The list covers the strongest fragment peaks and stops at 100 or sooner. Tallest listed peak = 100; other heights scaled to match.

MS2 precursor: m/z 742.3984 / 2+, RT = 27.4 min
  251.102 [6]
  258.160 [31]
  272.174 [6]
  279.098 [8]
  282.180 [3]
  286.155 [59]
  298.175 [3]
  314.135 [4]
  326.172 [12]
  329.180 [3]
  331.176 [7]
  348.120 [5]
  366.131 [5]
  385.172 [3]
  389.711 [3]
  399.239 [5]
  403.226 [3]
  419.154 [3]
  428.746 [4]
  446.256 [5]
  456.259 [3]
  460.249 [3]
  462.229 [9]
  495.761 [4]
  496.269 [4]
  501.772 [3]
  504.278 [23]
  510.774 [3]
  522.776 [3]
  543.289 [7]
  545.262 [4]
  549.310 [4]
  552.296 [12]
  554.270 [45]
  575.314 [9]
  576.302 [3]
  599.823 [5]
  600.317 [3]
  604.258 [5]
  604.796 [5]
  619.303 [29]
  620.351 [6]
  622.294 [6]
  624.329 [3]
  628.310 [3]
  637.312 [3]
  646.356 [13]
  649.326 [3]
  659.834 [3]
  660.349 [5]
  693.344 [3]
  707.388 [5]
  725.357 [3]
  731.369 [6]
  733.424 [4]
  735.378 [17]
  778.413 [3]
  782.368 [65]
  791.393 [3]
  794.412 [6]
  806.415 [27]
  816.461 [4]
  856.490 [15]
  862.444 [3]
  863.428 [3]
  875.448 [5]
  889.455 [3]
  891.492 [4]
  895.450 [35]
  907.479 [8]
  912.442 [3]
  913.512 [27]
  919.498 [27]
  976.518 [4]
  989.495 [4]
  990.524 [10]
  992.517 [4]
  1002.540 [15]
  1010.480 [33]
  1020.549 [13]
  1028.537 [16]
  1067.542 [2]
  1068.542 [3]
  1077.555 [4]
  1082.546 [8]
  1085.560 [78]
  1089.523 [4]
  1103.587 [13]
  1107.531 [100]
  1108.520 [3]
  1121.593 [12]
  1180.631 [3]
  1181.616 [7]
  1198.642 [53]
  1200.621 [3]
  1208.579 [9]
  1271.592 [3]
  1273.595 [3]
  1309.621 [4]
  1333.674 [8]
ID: VWLGN(deam)GPIAISEAR
ID confidence: 99%
Other candidates: nothing close
PTMs: deamidation on N5
Chemical formula: C67H106N18O20
Theoretical neutral mass: 1482.7831 Da
Precursor error: -0.6 ppm
Share of listed intensity explained: 37%
Cleavages seen: 9 of 13
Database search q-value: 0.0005
Protein: Peptide synthetase (BHS09_13450, A0AAE6FYX5)
Protein's organism: Myxococcus xanthus
Measured neutral mass: 1482.782 Da
Order taken from the database: V1-W2, S11-R14
Labelled peaks: a2 at 258.160; internal PIA at 282.180; b2 at 286.155; b3 at 399.239; y8²⁺ at 428.746; b4 at 456.259; y4 at 462.229; y11²⁺ at 543.289; b5-NH3 at 554.270; y5 at 575.314; y12²⁺ at 599.823; a6 at 600.317; b6 at 628.310; y6 at 646.356; b7 at 725.357; y8 at 856.490; y9 at 913.512; y10 at 1028.537; y11-H2O at 1067.542; y11-NH3 at 1068.542; y11 at 1085.560; y12-H2O at 1180.631; y12-NH3 at 1181.616; y12 at 1198.642

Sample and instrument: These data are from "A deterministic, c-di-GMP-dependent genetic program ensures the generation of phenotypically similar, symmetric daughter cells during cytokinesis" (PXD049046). The analysed material came from Myxococcus xanthus. Protease: trypsin. The fragmentation method was HCD, and the measurements were made on Orbitrap Exploris 480.